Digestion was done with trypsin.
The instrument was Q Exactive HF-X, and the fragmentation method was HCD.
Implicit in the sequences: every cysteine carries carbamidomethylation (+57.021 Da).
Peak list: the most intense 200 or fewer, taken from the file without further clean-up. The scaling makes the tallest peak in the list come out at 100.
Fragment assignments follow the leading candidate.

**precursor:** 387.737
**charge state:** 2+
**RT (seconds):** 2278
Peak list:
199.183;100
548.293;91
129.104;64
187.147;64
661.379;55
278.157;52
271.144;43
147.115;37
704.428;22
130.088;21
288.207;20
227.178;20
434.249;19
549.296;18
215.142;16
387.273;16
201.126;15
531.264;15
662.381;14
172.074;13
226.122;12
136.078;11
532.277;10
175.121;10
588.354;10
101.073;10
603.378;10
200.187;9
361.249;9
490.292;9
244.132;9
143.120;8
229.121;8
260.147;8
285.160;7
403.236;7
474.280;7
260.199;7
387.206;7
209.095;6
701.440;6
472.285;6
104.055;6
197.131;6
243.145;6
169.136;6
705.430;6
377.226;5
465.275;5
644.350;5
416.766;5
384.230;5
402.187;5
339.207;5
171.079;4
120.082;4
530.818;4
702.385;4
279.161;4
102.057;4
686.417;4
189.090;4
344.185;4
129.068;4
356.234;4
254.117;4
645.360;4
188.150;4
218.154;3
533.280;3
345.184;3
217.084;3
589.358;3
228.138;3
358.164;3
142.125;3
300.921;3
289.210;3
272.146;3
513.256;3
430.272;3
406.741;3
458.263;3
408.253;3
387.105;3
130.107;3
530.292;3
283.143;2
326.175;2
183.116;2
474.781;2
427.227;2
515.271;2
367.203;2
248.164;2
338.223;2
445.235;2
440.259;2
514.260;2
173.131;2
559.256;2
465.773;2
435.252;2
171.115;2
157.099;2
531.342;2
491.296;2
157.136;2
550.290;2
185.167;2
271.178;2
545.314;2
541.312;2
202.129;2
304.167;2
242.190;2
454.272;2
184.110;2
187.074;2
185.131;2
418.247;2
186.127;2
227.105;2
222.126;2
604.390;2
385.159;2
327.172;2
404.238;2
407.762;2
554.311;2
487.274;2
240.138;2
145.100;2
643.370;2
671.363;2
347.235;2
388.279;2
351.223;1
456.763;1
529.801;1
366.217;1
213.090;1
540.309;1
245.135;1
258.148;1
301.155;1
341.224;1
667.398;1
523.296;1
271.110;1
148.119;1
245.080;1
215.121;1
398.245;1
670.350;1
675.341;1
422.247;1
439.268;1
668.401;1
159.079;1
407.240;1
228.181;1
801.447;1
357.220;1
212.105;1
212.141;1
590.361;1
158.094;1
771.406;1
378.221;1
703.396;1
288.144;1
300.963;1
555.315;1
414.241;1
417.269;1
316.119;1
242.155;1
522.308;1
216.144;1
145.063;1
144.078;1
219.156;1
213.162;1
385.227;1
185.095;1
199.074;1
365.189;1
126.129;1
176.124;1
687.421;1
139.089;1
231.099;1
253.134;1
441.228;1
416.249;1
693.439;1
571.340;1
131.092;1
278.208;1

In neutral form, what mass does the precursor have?
The value is 773.459 Da, the product of (m/z − 1.00728) and 2.

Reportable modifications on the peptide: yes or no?
No, nothing to report.

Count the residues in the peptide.
7 residues long.

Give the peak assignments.
104.06 [Imm-M], 129.10 [y1-H2O], 130.09 [y1-NH3], 130.11 [y1-H2O isotope], 131.09 [y1-NH3 isotope], 144.08 [NG-CO internal], 147.12 [y1], 148.12 [y1 isotope], 157.10 [GV internal], 172.07 [NG internal], 199.18 [a2], 200.19 [a2 isotope], 227.18 [b2], 228.14 [LN internal], 228.18 [b2 isotope], 260.15 [y2-H2O], 271.14 [NGV internal], 272.15 [NGV internal isotope], 278.16 [y2], 279.16 [y2 isotope], 285.16 [LNG internal], 288.14 [GVM internal], 341.22 [b3], 377.23 [y3], 384.23 [LNGV internal], 398.25 [b4], 402.19 [NGVM internal], 434.25 [y4], 435.25 [y4 isotope], 531.26 [y5-NH3], 548.29 [y5], 549.30 [y5 isotope], 644.35 [y6-NH3], 661.38 [y6], 662.38 [y6 isotope]

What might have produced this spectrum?
1. LLNGVMK: 99%
Probably co-isolated: TLDKTIETLK, charge 3, m/z 387.90; its peaks: 215.14 [b2], 260.20 [y2], 361.25 [y3], 458.26 [b4], 490.29 [y4], 603.38 [y5], 704.43 [y6], 801.45 [b7]